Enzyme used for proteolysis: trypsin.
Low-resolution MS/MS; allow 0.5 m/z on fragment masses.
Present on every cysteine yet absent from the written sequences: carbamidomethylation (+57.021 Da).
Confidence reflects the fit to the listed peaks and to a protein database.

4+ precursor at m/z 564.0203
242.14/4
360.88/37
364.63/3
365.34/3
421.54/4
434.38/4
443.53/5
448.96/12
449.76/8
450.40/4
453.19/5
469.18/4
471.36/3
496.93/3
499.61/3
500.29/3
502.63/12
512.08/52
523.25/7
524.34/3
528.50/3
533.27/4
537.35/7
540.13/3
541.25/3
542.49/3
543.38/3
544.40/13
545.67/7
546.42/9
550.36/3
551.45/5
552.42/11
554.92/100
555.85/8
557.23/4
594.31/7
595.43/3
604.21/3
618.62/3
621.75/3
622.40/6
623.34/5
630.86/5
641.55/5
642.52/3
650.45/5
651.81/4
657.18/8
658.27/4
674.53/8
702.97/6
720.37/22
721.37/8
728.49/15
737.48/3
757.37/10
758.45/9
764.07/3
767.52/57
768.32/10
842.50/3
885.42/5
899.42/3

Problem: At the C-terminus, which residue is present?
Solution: Lysine (K)

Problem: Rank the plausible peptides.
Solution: ACVEGGAHHLDISGEPAYIEK
P(correct): 99%

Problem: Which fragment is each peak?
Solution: {"767.52": "b15²⁺", "512.08": "b15³⁺", "360.88": "y6²⁺", "720.37": "y6", "544.40": "b16³⁺", "552.42": "y4", "721.37": "y6+i"}

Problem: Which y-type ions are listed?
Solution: y4 and y6.

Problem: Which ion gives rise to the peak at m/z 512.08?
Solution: The m/z 512.08 peak is b15³⁺, meaning the first 15 residues (ACVEGGAHHLDISGE), charge 3+.

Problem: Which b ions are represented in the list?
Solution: b15 and b16.